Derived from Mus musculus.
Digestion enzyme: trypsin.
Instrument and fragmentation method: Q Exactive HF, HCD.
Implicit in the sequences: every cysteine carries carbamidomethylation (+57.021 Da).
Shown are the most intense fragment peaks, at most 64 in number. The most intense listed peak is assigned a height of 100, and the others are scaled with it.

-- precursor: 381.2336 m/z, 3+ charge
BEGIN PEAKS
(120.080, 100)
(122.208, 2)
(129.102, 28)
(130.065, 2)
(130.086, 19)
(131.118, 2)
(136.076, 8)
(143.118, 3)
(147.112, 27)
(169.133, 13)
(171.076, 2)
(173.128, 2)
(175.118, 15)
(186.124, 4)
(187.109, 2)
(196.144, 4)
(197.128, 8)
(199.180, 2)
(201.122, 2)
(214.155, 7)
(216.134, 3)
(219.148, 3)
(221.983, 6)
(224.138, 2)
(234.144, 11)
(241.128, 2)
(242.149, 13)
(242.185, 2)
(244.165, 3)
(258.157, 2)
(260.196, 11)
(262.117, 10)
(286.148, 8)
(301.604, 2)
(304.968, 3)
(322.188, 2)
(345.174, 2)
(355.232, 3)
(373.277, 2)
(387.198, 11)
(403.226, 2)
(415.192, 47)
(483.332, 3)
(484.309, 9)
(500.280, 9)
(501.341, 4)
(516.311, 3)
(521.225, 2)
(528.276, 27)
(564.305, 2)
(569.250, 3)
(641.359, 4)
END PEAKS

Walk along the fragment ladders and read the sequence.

For precursor m/z 381.2336 and charge 3+: neutral mass 1140.679 Da.

Stepping through the y ions from the C-terminus, beginning from water plus a proton (19.018):
y1 147.112: +128.094 = K
y2 260.196: +113.084 = L/I
y3 373.277: +113.081 = L/I
y4 501.341: +128.064 = Q
Interval from the last y ion to the full peptide (MH+): 640.35 = a gap, left open

Here is the b series, read from the N-terminus and starting from a proton (1.007):
b2 286.148: +285.141 = a gap, perhaps E + R, or V + W
b3 415.192: +129.044 = E
b4 528.276: +113.084 = L/I
b5 641.359: +113.083 = L/I

Result: [285.141]ELLQLLK, incomplete where a mass is shown. Mass does not tell L from I, so L stands for either.

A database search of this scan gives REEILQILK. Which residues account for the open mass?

285.141 = RE (calculated 285.144)
Whole peptide: calculated 1140.687 Da, measured 1140.679.

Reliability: near certain, 99%
Ions assigned: 129.10 [y1-18], 130.09 [y1-17], 147.11 [y1], 242.19 [y2-18], 258.16 [a2], 260.20 [y2], 286.15 [b2], 355.23 [int. ILQ], 373.28 [y3], 387.20 [a3], 415.19 [b3], 484.31 [y4-17], 500.28 [a4], 501.34 [y4], 528.28 [b4], 641.36 [b5]